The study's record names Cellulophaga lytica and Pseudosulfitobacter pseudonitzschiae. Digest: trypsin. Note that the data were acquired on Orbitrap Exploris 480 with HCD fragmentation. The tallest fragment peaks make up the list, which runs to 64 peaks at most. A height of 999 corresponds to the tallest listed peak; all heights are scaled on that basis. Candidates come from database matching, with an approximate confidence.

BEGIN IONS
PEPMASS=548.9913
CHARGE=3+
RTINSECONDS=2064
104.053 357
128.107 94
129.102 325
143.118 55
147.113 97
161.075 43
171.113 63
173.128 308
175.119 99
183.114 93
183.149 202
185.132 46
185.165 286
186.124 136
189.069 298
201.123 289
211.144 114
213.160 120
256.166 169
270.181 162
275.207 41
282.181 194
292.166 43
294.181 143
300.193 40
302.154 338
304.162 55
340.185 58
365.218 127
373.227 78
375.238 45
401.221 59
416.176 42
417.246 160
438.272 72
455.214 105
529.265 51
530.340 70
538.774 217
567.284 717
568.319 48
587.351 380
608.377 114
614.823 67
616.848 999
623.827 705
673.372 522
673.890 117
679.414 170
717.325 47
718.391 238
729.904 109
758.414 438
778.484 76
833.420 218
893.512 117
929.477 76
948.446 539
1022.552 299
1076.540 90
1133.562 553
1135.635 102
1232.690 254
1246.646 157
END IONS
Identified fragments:
| m/z | ion |
|---|---|
| 129.102 | y1-H2O |
| 147.113 | y1 |
| 173.128 | a2 |
| 183.114 | b2-H2O |
| 201.123 | b2 |
| 275.207 | y2 |
| 282.181 | b3-H2O |
| 300.193 | b3 |
| 340.185 | int PIE |
| 438.272 | y3 |
| 455.214 | int PIED |
| 568.319 | y10++ |
| 608.377 | y5 |
| 616.848 | y11++ |
| 679.414 | y6 |
| 778.484 | y7 |
| 893.512 | y8 |
| 1022.552 | y9 |
| 1135.635 | y10 |
| 1232.690 | y11 |
Top candidate: VTVLPIEDVAGIYKK
Probability correct: 0.99
Molecular formula: C77H129N17O22
Precursor mass error: +1.4 ppm
Matched intensity: 31%
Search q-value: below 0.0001
Precursor neutral mass: 1643.952 Da
Order taken from the database: V1-T2, G11-I12
Probably co-isolated: MGLVIGKDDMGLLER (3+), giving y1 175.119, b2 189.069, b3 302.154, y2 304.162, b4 401.221, y3 417.246, y5 587.351, y6 718.391, y7 833.420, b9 929.477, y8 948.446, y9 1076.540, y10 1133.562, y11 1246.646